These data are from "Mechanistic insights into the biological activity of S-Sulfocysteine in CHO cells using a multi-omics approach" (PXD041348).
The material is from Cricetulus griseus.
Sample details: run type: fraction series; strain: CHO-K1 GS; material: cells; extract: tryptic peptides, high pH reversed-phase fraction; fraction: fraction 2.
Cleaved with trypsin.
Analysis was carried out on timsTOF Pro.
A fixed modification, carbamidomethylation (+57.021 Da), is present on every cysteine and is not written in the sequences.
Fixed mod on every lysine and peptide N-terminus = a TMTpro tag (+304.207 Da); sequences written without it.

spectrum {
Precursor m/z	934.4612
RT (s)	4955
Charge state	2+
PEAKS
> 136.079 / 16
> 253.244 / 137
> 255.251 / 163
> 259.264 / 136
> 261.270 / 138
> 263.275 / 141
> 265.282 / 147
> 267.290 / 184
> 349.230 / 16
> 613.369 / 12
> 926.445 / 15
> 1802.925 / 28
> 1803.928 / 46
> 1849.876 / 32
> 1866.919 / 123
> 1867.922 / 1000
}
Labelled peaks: 1867.922 precursor
Candidates:
  FSGNCTMEDAK [0.60]
  another sequence or form [0.40]
Neutral mass: 1866.908 Da